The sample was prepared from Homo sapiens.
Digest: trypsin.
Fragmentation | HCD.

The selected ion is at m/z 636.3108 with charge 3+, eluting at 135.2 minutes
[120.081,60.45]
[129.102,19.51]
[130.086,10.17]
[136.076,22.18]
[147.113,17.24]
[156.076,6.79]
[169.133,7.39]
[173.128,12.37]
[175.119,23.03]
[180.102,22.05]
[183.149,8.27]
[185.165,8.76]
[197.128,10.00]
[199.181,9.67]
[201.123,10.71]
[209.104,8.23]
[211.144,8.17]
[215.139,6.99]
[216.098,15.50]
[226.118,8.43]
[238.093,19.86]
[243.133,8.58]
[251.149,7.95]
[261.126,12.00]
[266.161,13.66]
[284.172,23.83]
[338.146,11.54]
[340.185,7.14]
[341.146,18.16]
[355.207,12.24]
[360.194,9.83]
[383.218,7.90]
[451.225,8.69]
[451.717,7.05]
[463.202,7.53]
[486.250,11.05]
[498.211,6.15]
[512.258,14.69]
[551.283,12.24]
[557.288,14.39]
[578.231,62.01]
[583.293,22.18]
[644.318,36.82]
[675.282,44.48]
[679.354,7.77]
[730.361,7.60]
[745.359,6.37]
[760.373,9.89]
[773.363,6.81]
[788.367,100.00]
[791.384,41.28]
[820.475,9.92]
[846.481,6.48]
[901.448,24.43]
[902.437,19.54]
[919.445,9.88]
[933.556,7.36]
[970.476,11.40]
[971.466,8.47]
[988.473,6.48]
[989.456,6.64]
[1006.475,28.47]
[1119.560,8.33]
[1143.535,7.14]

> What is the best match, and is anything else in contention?
[Carbamyl]-GHPQDPLLSQFSAMAHK
Confidence: almost certain

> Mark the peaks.
120.081 F immonium
129.102 y1-H2O
130.086 y1-NH3
147.113 y1
173.128 int. LS-CO
183.149 int. PL-CO
201.123 int. LS
209.104 int. AH
211.144 int. PL
216.098 int. SQ
226.118 int. PQ
238.093 b2
266.161 y2-H2O
284.172 y2
338.146 b6++
341.146 int. PQD
355.207 y3
451.225 b8++
451.717 y8-NH3++
463.202 b4
486.250 y4
551.283 y10-H2O++
557.288 y5
578.231 b5
644.318 y6
675.282 b6
760.373 a7
788.367 b7
791.384 y7
901.448 b8
919.445 y8
970.476 b9-H2O
971.466 b9-NH3
988.473 b9
989.456 y9-NH3
1006.475 y9
1119.560 y10

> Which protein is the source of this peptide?
Gem-associated protein 4 (GEMIN4, P57678), residues 172 to 188.

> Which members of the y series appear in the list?
y1, y2, y3, y4, y5, y6, y7, y8, y9 and y10.

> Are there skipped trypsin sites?
No missed sites.

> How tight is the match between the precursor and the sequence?
Calc. m/z 636.3125, error -2.6 ppm.